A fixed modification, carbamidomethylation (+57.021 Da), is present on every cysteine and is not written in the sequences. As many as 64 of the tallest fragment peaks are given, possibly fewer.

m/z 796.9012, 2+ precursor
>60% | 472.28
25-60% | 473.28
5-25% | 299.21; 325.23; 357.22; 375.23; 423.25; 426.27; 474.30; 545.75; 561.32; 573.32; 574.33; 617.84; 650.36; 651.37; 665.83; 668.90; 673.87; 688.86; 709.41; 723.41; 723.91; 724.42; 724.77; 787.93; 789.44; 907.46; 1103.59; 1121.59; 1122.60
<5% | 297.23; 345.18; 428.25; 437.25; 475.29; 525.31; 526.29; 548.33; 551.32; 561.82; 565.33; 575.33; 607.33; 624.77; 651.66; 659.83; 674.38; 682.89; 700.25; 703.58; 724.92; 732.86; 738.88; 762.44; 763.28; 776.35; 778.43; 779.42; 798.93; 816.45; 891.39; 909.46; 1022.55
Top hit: EVAHNVQELTPQVE (0.99)
Calculated monoisotopic mass: 1591.7842 Da
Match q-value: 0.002
Source protein: Cruciform DNA-recognizing protein 1 (CRP1, P38845)
Observed mass: 1591.788 Da
Stretches of unproven order: E1-H4, Q12-E14
Assignments: 357.22 (y3-H2O) | 375.23 (y3) | 437.25 (b4) | 472.28 (y4) | 473.28 (y4 isotope) | 551.32 (b5) | 561.32 (b10++) | 573.32 (y5) | 650.36 (b6) | 673.87 (b12++ or y12-H2O++) | 723.41 (b13++ or y13-H2O++) | 778.43 (b7) | 787.93 (precursor-H2O++) | 907.46 (b8) | 1103.59 (b10-H2O) | 1121.59 (b10)

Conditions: Source species: Saccharomyces cerevisiae. Experimental condition: strain: BY4741; material: isolated vacuoles; genotype: vps35 deletion; time: stationary phase. The enzyme used for digestion was trypsin. Fragment m/z values are accurate only to about 0.5.